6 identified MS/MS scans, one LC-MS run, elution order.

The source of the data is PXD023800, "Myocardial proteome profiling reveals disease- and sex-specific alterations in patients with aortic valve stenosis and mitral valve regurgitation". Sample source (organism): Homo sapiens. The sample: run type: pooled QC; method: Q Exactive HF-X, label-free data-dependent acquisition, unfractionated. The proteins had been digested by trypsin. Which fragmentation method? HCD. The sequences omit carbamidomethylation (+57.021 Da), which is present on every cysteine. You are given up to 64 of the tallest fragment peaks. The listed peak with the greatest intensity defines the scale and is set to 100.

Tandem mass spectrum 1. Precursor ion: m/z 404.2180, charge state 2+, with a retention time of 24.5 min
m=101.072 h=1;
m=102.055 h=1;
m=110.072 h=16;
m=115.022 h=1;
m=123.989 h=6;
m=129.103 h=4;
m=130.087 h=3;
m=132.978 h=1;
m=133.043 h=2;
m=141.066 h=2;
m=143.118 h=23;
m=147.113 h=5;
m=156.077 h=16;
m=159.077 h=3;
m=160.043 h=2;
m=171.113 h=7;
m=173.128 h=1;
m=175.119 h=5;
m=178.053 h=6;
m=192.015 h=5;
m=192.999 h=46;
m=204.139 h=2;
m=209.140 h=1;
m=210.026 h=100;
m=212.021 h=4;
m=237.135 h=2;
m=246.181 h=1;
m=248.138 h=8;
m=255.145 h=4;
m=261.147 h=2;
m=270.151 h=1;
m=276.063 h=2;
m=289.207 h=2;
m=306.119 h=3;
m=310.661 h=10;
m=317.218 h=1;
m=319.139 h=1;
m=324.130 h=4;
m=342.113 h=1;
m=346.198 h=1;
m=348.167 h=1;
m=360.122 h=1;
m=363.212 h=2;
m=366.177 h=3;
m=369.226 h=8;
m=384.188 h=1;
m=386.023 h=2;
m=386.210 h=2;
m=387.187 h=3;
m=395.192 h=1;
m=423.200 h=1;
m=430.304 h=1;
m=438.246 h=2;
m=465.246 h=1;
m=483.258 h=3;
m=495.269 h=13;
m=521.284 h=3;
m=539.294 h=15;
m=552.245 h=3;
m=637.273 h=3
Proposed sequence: ETM(+15.99)LAVK
Reliability: very likely, 90%
Next best: none
Backbone bonds with an ion: 4 of 6; Measured neutral mass: 806.421 Da
What each peak is:
m=101.072 h=1 (?);
m=102.055 h=1 (a1+);
m=110.072 h=16 (?);
m=115.022 h=1 (?);
m=123.989 h=6 (?);
m=129.103 h=4 (y1-H2O+);
m=130.087 h=3 (y1-NH3+);
m=132.978 h=1 (?);
m=133.043 h=2 (?);
m=141.066 h=2 (?);
m=143.118 h=23 (?);
m=147.113 h=5 (y1+);
m=156.077 h=16 (?);
m=159.077 h=3 (?);
m=160.043 h=2 (?);
m=171.113 h=7 (?);
m=173.128 h=1 (?);
m=175.119 h=5 (?);
m=178.053 h=6 (?);
m=192.015 h=5 (?);
m=192.999 h=46 (?);
m=204.139 h=2 (?);
m=209.140 h=1 (?);
m=210.026 h=100 (?);
m=212.021 h=4 (?);
m=237.135 h=2 (?);
m=246.181 h=1 (y2+);
m=248.138 h=8 (?);
m=255.145 h=4 (?);
m=261.147 h=2 (?);
m=270.151 h=1 (?);
m=276.063 h=2 (?);
m=289.207 h=2 (?);
m=306.119 h=3 (?);
m=310.661 h=10 (?);
m=317.218 h=1 (y3+);
m=319.139 h=1 (?);
m=324.130 h=4 (?);
m=342.113 h=1 (?);
m=346.198 h=1 (?);
m=348.167 h=1 (?);
m=360.122 h=1 (b3-H2O+);
m=363.212 h=2 (?);
m=366.177 h=3 (?);
m=369.226 h=8 (?);
m=384.188 h=1 (?);
m=386.023 h=2 (?);
m=386.210 h=2 (?);
m=387.187 h=3 (?);
m=395.192 h=1 (?);
m=423.200 h=1 (?);
m=430.304 h=1 (y4+);
m=438.246 h=2 (?);
m=465.246 h=1 (?);
m=483.258 h=3 (?);
m=495.269 h=13 (?);
m=521.284 h=3 (?);
m=539.294 h=15 (?);
m=552.245 h=3 (?);
m=637.273 h=3 (?)

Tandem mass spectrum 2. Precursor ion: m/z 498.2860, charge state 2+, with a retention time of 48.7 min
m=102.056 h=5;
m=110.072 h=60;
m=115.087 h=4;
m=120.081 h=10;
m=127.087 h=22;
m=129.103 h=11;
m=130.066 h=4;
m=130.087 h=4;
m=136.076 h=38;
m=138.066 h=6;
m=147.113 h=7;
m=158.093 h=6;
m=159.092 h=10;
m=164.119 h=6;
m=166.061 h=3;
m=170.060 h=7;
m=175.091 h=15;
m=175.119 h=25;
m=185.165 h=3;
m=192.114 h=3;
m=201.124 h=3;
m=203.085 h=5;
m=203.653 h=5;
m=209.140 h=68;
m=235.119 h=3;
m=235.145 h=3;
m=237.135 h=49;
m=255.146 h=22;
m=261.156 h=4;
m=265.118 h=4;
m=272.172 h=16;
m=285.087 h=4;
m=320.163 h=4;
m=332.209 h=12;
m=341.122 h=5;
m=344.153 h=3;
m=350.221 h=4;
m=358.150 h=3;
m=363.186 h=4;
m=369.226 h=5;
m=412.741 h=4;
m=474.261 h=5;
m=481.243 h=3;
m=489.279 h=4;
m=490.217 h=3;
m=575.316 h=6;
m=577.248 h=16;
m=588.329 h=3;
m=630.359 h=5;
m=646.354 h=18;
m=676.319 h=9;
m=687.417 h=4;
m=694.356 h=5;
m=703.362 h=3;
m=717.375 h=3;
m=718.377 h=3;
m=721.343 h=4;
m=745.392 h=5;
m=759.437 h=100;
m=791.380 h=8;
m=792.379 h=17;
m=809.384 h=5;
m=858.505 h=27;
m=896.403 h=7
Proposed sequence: HVLATLGER
Reliability: near certain, 99%
Next best: none
Backbone bonds with an ion: 5 of 8; Source protein: Myosin light chain 3 (MYL3, P08590); Protein positions: 155-163; Measured neutral mass: 994.557 Da
What each peak is:
m=102.056 h=5 (immonium E);
m=110.072 h=60 (immonium H);
m=115.087 h=4 (?);
m=120.081 h=10 (?);
m=127.087 h=22 (?);
m=129.103 h=11 (?);
m=130.066 h=4 (?);
m=130.087 h=4 (?);
m=136.076 h=38 (?);
m=138.066 h=6 (?);
m=147.113 h=7 (?);
m=158.093 h=6 (y1-NH3+);
m=159.092 h=10 (?);
m=164.119 h=6 (?);
m=166.061 h=3 (?);
m=170.060 h=7 (?);
m=175.091 h=15 (?);
m=175.119 h=25 (y1+);
m=185.165 h=3 (?);
m=192.114 h=3 (?);
m=201.124 h=3 (?);
m=203.085 h=5 (?);
m=203.653 h=5 (?);
m=209.140 h=68 (a2+);
m=235.119 h=3 (?);
m=235.145 h=3 (?);
m=237.135 h=49 (b2+);
m=255.146 h=22 (?);
m=261.156 h=4 (?);
m=265.118 h=4 (?);
m=272.172 h=16 (?);
m=285.087 h=4 (?);
m=320.163 h=4 (?);
m=332.209 h=12 (b3-H2O+);
m=341.122 h=5 (?);
m=344.153 h=3 (y3-NH3+);
m=350.221 h=4 (b3+);
m=358.150 h=3 (?);
m=363.186 h=4 (?);
m=369.226 h=5 (?);
m=412.741 h=4 (?);
m=474.261 h=5 (?);
m=481.243 h=3 (?);
m=489.279 h=4 (prec-H2O++);
m=490.217 h=3 (?);
m=575.316 h=6 (y5+);
m=577.248 h=16 (?);
m=588.329 h=3 (?);
m=630.359 h=5 (?);
m=646.354 h=18 (y6+);
m=676.319 h=9 (?);
m=687.417 h=4 (?);
m=694.356 h=5 (?);
m=703.362 h=3 (?);
m=717.375 h=3 (?);
m=718.377 h=3 (?);
m=721.343 h=4 (?);
m=745.392 h=5 (?);
m=759.437 h=100 (y7+);
m=791.380 h=8 (?);
m=792.379 h=17 (?);
m=809.384 h=5 (?);
m=858.505 h=27 (y8+);
m=896.403 h=7 (?)

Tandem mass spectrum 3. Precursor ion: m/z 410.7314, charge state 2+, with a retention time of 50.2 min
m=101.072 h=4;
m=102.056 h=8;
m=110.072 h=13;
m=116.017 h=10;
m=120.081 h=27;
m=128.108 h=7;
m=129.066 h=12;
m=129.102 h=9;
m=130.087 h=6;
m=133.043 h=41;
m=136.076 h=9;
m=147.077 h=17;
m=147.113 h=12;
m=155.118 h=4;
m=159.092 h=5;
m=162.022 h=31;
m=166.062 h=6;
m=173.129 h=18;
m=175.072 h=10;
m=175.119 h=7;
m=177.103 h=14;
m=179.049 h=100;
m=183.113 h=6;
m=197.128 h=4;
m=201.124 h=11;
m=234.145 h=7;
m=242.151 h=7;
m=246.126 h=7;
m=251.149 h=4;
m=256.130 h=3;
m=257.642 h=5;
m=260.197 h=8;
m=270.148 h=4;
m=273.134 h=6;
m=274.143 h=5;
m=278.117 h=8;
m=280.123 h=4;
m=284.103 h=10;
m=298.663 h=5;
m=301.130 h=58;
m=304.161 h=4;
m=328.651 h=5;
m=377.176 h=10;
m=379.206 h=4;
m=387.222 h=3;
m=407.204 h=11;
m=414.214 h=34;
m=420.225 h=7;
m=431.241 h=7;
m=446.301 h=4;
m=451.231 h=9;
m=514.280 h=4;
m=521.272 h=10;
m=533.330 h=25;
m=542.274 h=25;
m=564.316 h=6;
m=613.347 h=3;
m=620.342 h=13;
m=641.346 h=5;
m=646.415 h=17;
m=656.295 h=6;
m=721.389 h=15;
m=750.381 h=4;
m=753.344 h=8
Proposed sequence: VTVTWSK
Reliability: very likely, 90%
Next best: none
Backbone bonds with an ion: 6 of 6; Source protein: Titin (TTN, Q8WZ42); Protein positions: 4600-4606; Measured neutral mass: 819.448 Da
What each peak is:
m=101.072 h=4 (?);
m=102.056 h=8 (?);
m=110.072 h=13 (?);
m=116.017 h=10 (?);
m=120.081 h=27 (?);
m=128.108 h=7 (?);
m=129.066 h=12 (?);
m=129.102 h=9 (y1-H2O+);
m=130.087 h=6 (y1-NH3+);
m=133.043 h=41 (?);
m=136.076 h=9 (?);
m=147.077 h=17 (?);
m=147.113 h=12 (y1+);
m=155.118 h=4 (?);
m=159.092 h=5 (immonium W);
m=162.022 h=31 (?);
m=166.062 h=6 (?);
m=173.129 h=18 (a2+);
m=175.072 h=10 (?);
m=175.119 h=7 (?);
m=177.103 h=14 (?);
m=179.049 h=100 (?);
m=183.113 h=6 (b2-H2O+);
m=197.128 h=4 (?);
m=201.124 h=11 (b2+);
m=234.145 h=7 (y2+);
m=242.151 h=7 (?);
m=246.126 h=7 (?);
m=251.149 h=4 (?);
m=256.130 h=3 (?);
m=257.642 h=5 (?);
m=260.197 h=8 (?);
m=270.148 h=4 (?);
m=273.134 h=6 (?);
m=274.143 h=5 (?);
m=278.117 h=8 (?);
m=280.123 h=4 (?);
m=284.103 h=10 (?);
m=298.663 h=5 (?);
m=301.130 h=58 (?);
m=304.161 h=4 (?);
m=328.651 h=5 (?);
m=377.176 h=10 (?);
m=379.206 h=4 (?);
m=387.222 h=3 (?);
m=407.204 h=11 (?);
m=414.214 h=34 (?);
m=420.225 h=7 (y3+);
m=431.241 h=7 (?);
m=446.301 h=4 (?);
m=451.231 h=9 (?);
m=514.280 h=4 (?);
m=521.272 h=10 (y4+);
m=533.330 h=25 (?);
m=542.274 h=25 (?);
m=564.316 h=6 (?);
m=613.347 h=3 (?);
m=620.342 h=13 (y5+);
m=641.346 h=5 (?);
m=646.415 h=17 (?);
m=656.295 h=6 (?);
m=721.389 h=15 (y6+);
m=750.381 h=4 (?);
m=753.344 h=8 (?)

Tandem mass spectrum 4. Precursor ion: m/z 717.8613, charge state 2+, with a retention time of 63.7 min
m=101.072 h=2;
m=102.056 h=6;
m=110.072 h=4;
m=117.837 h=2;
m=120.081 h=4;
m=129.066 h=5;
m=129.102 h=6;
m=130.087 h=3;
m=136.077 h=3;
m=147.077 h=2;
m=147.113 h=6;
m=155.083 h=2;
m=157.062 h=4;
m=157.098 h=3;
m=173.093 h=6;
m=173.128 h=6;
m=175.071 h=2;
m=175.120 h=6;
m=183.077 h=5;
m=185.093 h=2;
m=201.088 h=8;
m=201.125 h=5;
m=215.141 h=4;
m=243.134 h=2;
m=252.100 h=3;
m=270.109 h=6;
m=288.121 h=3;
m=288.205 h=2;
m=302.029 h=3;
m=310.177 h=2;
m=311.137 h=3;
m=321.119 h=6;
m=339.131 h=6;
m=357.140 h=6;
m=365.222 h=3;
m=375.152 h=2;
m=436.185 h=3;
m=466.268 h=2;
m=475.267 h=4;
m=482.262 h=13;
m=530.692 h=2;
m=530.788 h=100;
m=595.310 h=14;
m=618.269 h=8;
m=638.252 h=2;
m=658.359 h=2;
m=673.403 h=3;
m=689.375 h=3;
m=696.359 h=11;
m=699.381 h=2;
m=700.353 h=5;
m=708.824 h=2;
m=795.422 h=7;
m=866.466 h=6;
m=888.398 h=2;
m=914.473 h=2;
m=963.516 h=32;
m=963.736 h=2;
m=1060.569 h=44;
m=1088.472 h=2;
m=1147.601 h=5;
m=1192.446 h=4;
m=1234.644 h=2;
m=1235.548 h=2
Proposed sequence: EASSPPAVTPSTYK
Reliability: near certain, 99%
Next best: none
Backbone bonds with an ion: 10 of 13; Source protein: Nascent polypeptide-associated complex subunit alpha, muscle-specific form (NACA, E9PAV3); Protein positions: 1578-1591; Measured neutral mass: 1433.708 Da
What each peak is:
m=101.072 h=2 (?);
m=102.056 h=6 (a1+);
m=110.072 h=4 (?);
m=117.837 h=2 (?);
m=120.081 h=4 (?);
m=129.066 h=5 (?);
m=129.102 h=6 (y1-H2O+);
m=130.087 h=3 (y1-NH3+);
m=136.077 h=3 (immonium Y);
m=147.077 h=2 (internal SS-CO);
m=147.113 h=6 (y1+);
m=155.083 h=2 (?);
m=157.062 h=4 (internal SS-H2O);
m=157.098 h=3 (internal SP-CO);
m=173.093 h=6 (a2+);
m=173.128 h=6 (internal VT-CO);
m=175.071 h=2 (internal SS);
m=175.120 h=6 (?);
m=183.077 h=5 (b2-H2O+);
m=185.093 h=2 (internal SP);
m=201.088 h=8 (b2+);
m=201.125 h=5 (internal VT);
m=215.141 h=4 (?);
m=243.134 h=2 (?);
m=252.100 h=3 (?);
m=270.109 h=6 (b3-H2O+);
m=288.121 h=3 (b3+);
m=288.205 h=2 (?);
m=302.029 h=3 (?);
m=310.177 h=2 (y2+);
m=311.137 h=3 (?);
m=321.119 h=6 (?);
m=339.131 h=6 (?);
m=357.140 h=6 (b4-H2O+);
m=365.222 h=3 (?);
m=375.152 h=2 (b4+);
m=436.185 h=3 (?);
m=466.268 h=2 (internal PPAVT);
m=475.267 h=4 (?);
m=482.262 h=13 (y9++);
m=530.692 h=2 (?);
m=530.788 h=100 (y10++);
m=595.310 h=14 (y5+);
m=618.269 h=8 (?);
m=638.252 h=2 (?);
m=658.359 h=2 (?);
m=673.403 h=3 (?);
m=689.375 h=3 (?);
m=696.359 h=11 (y6+);
m=699.381 h=2 (?);
m=700.353 h=5 (?);
m=708.824 h=2 (?);
m=795.422 h=7 (y7+);
m=866.466 h=6 (y8+);
m=888.398 h=2 (?);
m=914.473 h=2 (?);
m=963.516 h=32 (y9+);
m=963.736 h=2 (?);
m=1060.569 h=44 (y10+);
m=1088.472 h=2 (?);
m=1147.601 h=5 (y11+);
m=1192.446 h=4 (?);
m=1234.644 h=2 (y12+);
m=1235.548 h=2 (?)

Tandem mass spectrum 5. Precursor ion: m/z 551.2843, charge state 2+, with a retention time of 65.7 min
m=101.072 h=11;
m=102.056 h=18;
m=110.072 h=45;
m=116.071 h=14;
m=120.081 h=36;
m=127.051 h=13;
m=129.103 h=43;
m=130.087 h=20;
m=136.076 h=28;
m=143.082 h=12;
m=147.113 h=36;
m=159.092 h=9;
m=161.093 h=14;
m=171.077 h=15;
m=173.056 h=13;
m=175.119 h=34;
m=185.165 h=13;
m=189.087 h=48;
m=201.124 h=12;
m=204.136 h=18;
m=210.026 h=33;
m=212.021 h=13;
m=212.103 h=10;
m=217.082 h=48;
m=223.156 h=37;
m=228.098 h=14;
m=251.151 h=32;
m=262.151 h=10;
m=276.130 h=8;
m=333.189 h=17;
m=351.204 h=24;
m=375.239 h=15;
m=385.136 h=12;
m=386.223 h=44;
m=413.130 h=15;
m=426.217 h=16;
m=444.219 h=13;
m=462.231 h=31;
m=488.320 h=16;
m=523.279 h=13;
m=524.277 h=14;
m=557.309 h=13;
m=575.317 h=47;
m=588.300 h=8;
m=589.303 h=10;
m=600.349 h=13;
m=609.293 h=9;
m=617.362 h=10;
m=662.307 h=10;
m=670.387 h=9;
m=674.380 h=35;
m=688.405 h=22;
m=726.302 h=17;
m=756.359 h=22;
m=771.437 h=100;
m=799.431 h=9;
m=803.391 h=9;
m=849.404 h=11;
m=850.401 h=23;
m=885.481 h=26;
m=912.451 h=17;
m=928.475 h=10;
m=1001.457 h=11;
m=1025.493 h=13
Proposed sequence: SENPGEISLR
Reliability: very likely, 90%
Next best: none
Backbone bonds with an ion: 7 of 9; Source protein: Sorting nexin-18 (SNX18, Q96RF0); Protein positions: 13-22; Measured neutral mass: 1100.554 Da
What each peak is:
m=101.072 h=11 (?);
m=102.056 h=18 (immonium E);
m=110.072 h=45 (?);
m=116.071 h=14 (?);
m=120.081 h=36 (?);
m=127.051 h=13 (?);
m=129.103 h=43 (?);
m=130.087 h=20 (?);
m=136.076 h=28 (?);
m=143.082 h=12 (?);
m=147.113 h=36 (?);
m=159.092 h=9 (?);
m=161.093 h=14 (?);
m=171.077 h=15 (?);
m=173.056 h=13 (?);
m=175.119 h=34 (y1+);
m=185.165 h=13 (?);
m=189.087 h=48 (a2+);
m=201.124 h=12 (?);
m=204.136 h=18 (?);
m=210.026 h=33 (?);
m=212.021 h=13 (?);
m=212.103 h=10 (?);
m=217.082 h=48 (b2+);
m=223.156 h=37 (?);
m=228.098 h=14 (?);
m=251.151 h=32 (?);
m=262.151 h=10 (?);
m=276.130 h=8 (?);
m=333.189 h=17 (?);
m=351.204 h=24 (?);
m=375.239 h=15 (y3+);
m=385.136 h=12 (?);
m=386.223 h=44 (y7++);
m=413.130 h=15 (?);
m=426.217 h=16 (?);
m=444.219 h=13 (?);
m=462.231 h=31 (?);
m=488.320 h=16 (y4+);
m=523.279 h=13 (?);
m=524.277 h=14 (?);
m=557.309 h=13 (?);
m=575.317 h=47 (?);
m=588.300 h=8 (?);
m=589.303 h=10 (?);
m=600.349 h=13 (?);
m=609.293 h=9 (?);
m=617.362 h=10 (y5+);
m=662.307 h=10 (?);
m=670.387 h=9 (?);
m=674.380 h=35 (y6+);
m=688.405 h=22 (?);
m=726.302 h=17 (?);
m=756.359 h=22 (?);
m=771.437 h=100 (y7+);
m=799.431 h=9 (?);
m=803.391 h=9 (?);
m=849.404 h=11 (?);
m=850.401 h=23 (?);
m=885.481 h=26 (y8+);
m=912.451 h=17 (?);
m=928.475 h=10 (?);
m=1001.457 h=11 (?);
m=1025.493 h=13 (?)

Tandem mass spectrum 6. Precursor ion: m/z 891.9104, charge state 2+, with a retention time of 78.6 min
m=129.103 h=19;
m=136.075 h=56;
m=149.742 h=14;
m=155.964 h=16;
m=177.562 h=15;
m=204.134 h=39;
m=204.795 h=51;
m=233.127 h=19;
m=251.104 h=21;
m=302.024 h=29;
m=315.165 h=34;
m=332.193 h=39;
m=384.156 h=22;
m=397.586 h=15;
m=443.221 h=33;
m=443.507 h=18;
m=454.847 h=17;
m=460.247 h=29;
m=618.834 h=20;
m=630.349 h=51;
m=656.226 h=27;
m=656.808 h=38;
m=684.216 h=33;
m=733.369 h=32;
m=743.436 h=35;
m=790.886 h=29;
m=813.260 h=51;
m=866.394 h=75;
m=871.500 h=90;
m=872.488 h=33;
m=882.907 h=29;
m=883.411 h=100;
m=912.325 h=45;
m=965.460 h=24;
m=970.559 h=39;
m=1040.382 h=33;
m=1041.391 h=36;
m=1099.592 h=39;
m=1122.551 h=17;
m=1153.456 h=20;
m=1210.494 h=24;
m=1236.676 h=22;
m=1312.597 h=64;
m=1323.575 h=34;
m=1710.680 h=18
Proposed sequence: SDDNDHEVGALGLQQGK
Reliability: very likely, 90%
Next best: none
Backbone bonds with an ion: 12 of 16; Source protein: Myosin light chain kinase 3 (MYLK3, Q32MK0); Protein positions: 433-449; Measured neutral mass: 1781.806 Da
What each peak is:
m=129.103 h=19 (y1-H2O+);
m=136.075 h=56 (?);
m=149.742 h=14 (?);
m=155.964 h=16 (?);
m=177.562 h=15 (?);
m=204.134 h=39 (y2+);
m=204.795 h=51 (?);
m=233.127 h=19 (?);
m=251.104 h=21 (?);
m=302.024 h=29 (?);
m=315.165 h=34 (y3-NH3+);
m=332.193 h=39 (y3+);
m=384.156 h=22 (?);
m=397.586 h=15 (?);
m=443.221 h=33 (y4-NH3+);
m=443.507 h=18 (?);
m=454.847 h=17 (?);
m=460.247 h=29 (y4+);
m=618.834 h=20 (y12++);
m=630.349 h=51 (y6+);
m=656.226 h=27 (a6+);
m=656.808 h=38 (?);
m=684.216 h=33 (b6+);
m=733.369 h=32 (y14++);
m=743.436 h=35 (y7+);
m=790.886 h=29 (y15++);
m=813.260 h=51 (b7+);
m=866.394 h=75 (?);
m=871.500 h=90 (y9+);
m=872.488 h=33 (?);
m=882.907 h=29 (prec-H2O++);
m=883.411 h=100 (prec-NH3++);
m=912.325 h=45 (b8+);
m=965.460 h=24 (?);
m=970.559 h=39 (y10+);
m=1040.382 h=33 (b10+);
m=1041.391 h=36 (b10+ iso1);
m=1099.592 h=39 (y11+);
m=1122.551 h=17 (?);
m=1153.456 h=20 (b11+);
m=1210.494 h=24 (b12+);
m=1236.676 h=22 (y12+);
m=1312.597 h=64 (?);
m=1323.575 h=34 (b13+);
m=1710.680 h=18 (?)